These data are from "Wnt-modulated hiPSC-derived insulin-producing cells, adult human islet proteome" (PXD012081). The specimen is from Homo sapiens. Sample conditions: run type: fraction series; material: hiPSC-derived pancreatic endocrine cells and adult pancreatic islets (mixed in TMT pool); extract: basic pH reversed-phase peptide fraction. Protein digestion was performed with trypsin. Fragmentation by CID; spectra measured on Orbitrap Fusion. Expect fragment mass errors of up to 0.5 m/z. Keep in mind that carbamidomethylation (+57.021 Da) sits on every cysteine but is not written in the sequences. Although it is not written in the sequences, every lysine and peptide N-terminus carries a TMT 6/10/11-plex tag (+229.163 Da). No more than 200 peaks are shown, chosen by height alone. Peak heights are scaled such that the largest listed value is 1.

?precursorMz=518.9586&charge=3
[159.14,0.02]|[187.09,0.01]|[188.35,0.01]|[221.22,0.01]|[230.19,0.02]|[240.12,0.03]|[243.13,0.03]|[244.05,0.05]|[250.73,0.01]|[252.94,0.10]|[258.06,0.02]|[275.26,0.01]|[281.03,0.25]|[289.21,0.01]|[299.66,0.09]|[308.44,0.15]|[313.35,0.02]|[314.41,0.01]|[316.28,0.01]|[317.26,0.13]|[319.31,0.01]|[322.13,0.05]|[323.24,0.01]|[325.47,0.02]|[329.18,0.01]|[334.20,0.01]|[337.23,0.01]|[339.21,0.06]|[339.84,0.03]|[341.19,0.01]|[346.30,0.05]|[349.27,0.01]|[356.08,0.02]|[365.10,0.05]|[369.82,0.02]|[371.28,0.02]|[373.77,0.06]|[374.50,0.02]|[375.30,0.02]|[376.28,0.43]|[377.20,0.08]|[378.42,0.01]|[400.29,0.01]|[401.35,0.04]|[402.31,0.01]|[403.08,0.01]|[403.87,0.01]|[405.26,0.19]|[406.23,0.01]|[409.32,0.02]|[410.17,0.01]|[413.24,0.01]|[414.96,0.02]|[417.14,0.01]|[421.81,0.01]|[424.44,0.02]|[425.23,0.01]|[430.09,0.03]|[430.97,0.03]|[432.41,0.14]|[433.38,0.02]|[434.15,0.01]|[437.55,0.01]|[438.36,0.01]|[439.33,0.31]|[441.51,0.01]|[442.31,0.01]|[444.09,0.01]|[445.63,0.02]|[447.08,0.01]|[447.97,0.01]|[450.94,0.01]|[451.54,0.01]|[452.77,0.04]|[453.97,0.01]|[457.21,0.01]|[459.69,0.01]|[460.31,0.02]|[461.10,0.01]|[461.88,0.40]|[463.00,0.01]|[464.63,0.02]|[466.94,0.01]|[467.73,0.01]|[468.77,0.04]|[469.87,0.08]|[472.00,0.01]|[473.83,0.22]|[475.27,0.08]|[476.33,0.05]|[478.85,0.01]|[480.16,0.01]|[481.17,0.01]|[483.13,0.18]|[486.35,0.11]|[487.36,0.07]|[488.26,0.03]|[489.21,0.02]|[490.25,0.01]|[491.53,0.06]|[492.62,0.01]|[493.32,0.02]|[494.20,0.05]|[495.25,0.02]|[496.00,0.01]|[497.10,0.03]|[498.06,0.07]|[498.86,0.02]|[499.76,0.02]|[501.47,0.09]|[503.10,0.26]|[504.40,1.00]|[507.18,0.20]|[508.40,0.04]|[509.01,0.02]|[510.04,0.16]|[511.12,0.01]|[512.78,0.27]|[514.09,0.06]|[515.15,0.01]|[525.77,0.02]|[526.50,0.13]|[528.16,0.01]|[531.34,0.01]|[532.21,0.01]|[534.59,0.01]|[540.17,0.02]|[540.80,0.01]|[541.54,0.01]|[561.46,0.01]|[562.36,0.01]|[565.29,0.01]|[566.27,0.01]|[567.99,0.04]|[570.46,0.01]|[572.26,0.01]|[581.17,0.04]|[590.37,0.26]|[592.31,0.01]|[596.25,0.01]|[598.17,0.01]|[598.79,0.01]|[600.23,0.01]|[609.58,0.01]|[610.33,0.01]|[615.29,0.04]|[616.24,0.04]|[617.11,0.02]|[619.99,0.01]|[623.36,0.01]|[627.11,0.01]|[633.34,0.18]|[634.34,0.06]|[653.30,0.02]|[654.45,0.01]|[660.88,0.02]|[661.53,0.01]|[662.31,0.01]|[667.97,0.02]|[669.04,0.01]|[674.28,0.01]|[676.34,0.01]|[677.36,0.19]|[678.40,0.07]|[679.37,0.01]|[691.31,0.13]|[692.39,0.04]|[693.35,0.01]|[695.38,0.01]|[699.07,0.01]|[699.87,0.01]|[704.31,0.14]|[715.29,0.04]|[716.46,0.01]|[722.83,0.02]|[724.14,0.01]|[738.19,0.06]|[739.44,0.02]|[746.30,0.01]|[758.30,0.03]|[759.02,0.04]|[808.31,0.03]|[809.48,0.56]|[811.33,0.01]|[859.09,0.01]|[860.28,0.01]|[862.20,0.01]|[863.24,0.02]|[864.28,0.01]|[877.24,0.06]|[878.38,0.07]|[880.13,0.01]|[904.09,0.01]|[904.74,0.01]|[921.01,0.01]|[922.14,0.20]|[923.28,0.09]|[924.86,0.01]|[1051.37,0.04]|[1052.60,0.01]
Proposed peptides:
#1 VM[+15.9949]FDALEQK: secure, 99%
PTMs: oxidation on M2; Formula: C64[13C]8H117N13[15N]2O20S; Calculated mass: 1553.8529 Da; Precursor mass error: +0.7 ppm; Explained intensity: 37%; Bond coverage: 5 of 8; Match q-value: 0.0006; Protein match: Ubiquitin carboxyl-terminal hydrolase 47 (USP47, Q96K76); Location: 279-287; Organism: Homo sapiens; Neutral mass: 1553.854 Da
Labelled peaks: 504.40: y(2); 809.48: b(5); 376.28: y(1); 461.88: b(6)^2; 590.37: b(8)^2; 405.26: b(5)^2; 633.34: y(3); 317.26: y(3)^2; 526.50: b(7)^2; 486.35: y(2)-H2O; 252.94: y(2)^2; 377.20: y(1) M+1; 373.77: y(4)^2; 634.34: y(3) M+1; 409.32: y(5)^2